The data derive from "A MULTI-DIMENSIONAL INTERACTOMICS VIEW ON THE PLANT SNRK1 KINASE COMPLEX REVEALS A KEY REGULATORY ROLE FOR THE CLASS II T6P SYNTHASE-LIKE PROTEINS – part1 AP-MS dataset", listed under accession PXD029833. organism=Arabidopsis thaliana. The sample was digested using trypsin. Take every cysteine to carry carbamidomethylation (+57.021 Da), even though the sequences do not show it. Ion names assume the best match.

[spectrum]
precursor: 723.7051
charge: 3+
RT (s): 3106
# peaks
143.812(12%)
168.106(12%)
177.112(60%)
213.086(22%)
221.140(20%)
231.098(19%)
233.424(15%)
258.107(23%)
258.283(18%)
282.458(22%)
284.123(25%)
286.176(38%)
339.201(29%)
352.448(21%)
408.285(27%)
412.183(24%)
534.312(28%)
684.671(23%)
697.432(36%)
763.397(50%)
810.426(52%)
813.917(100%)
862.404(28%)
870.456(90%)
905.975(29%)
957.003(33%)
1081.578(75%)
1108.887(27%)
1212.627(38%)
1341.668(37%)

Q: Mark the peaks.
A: {"534.31": "y4", "810.43": "y6", "1081.58": "y9", "1212.63": "y10", "1341.67": "y11", "763.40": "y13^2+", "813.92": "y14^2+", "870.46": "y15^2+", "905.98": "y16^2+", "258.11": "b3", "412.18": "b5-H2O", "213.09": "internal ET-H2O", "231.10": "internal ET", "286.18": "internal TAL"}

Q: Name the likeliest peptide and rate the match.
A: GAETALTALEMASLFEHHLK
Match probability: 0.99

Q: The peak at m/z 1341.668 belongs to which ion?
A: m/z 1341.668: y11, the last 11 residues (EMASLFEHHLK), charge 1+.

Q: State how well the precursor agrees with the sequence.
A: The expected m/z is 723.7051, making the error -0.1 ppm.